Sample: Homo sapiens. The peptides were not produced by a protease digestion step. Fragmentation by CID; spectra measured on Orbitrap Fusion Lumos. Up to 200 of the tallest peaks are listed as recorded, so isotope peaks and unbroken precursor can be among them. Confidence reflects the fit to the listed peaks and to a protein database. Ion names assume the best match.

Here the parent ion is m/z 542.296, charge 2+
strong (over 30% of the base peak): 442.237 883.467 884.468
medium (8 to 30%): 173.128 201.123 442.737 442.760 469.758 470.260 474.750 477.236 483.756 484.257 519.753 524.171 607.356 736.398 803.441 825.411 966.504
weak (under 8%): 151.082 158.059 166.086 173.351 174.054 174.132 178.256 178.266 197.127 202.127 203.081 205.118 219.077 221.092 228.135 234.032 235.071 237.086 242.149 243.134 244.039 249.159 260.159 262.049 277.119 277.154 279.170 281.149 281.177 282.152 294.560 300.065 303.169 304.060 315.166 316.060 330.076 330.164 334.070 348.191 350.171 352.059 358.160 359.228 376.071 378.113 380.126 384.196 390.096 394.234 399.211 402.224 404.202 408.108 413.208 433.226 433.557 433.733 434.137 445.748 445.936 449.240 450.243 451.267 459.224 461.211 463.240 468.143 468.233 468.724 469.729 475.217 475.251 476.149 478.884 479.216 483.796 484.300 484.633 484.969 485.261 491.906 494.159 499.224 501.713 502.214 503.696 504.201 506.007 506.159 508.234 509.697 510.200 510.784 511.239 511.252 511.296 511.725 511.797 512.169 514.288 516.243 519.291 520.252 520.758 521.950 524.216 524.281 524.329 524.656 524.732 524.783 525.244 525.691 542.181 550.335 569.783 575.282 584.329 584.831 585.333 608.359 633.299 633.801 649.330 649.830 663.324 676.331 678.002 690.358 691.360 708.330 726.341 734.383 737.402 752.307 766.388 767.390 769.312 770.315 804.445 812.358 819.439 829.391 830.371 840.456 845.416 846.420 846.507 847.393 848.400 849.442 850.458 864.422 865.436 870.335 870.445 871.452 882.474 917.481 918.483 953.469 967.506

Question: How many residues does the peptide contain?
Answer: Residue count: 9.

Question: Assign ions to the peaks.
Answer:
y7: 883.467
y7^2: 442.237
y7+i: 884.468
b8^2: 483.756
b7: 803.441
y5: 607.356
a2: 173.128
b2: 201.123
b4: 477.236
y6: 736.398
b8^2+i: 484.257
b8: 966.504
y7^2+i: 442.737
b8-H2O^2: 474.750
y2: 281.149
b7+i: 804.445
b8+i: 967.506
b8-H2O^2+i: 475.251
y6+i: 737.402
y5+i: 608.359
b3: 348.191
b6: 690.358
int FE: 277.119
int IY: 277.154
b6+i: 691.360
b4-H2O: 459.224
int IY-CO: 249.159
b2+i: 202.127
y4: 550.335
y2+i: 282.152
b5-H2O: 516.243
b7^2: 402.224
y3: 394.234
a2+i: 174.132
a4: 449.240

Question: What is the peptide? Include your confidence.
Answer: TVFEGRIYV
Confidence in the match: firm
Could also be: nothing close

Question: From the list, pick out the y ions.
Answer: y2, y3, y4, y5, y6 and y7.